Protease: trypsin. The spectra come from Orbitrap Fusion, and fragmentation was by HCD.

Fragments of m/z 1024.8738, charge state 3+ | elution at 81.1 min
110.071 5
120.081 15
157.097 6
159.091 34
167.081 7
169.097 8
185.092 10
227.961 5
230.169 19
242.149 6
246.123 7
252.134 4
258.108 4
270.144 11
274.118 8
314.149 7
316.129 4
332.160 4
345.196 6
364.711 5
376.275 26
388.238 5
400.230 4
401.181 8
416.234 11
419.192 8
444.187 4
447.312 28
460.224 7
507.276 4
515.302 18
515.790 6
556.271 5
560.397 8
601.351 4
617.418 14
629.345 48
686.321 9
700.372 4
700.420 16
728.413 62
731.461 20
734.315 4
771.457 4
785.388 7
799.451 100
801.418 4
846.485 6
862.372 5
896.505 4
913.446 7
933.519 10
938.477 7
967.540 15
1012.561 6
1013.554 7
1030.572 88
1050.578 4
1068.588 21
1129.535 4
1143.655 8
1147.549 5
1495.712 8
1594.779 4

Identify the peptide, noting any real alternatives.
(+229.16)-DAVNVAPATPSFSWEQLPSDNGLAK(+229.16)
Assignment confidence: very high

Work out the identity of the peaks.
imm(F) at 120.081; PS-CO internal at 157.097; imm(W) at 159.091; PS-H2O internal at 167.081; AP internal at 169.097; PS internal at 185.092; intact tag at 230.169; QL internal at 242.149; SW-CO internal at 246.123; PAT-H2O internal at 252.134; EQ internal at 258.108; PAT internal at 270.144; SW internal at 274.118; PSF-H2O internal at 314.149; WE internal at 316.129; PSF internal at 332.160; b1 at 345.196; y1 at 376.275; a2 at 388.238; b2 at 416.234; PSFS internal at 419.192; WEQ internal at 444.187; y2 at 447.312; y8-NH3^2 at 507.276; b3 at 515.302; y8^2 at 515.790; y3 at 560.397; a4 at 601.351; y4 at 617.418; b4 at 629.345; a5 at 700.420; b5 at 728.413; y5 at 731.461; PSFSWE internal at 734.315; a6 at 771.457; b6 at 799.451; y6 at 846.485; b7 at 896.505; y7 at 933.519; b8 at 967.540; y8-H2O at 1012.561; y8-NH3 at 1013.554; y8 at 1030.572; b9-H2O at 1050.578; b9 at 1068.588; y9 at 1143.655

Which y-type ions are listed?
y1, y2, y3, y4, y5, y6, y7, y8 and y9.

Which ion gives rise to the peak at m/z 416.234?
m/z 416.234 is identified as b2, representing the first 2 residues (DA), charge 1+.

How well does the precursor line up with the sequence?
Computed m/z 1024.8729, giving +0.8 ppm error.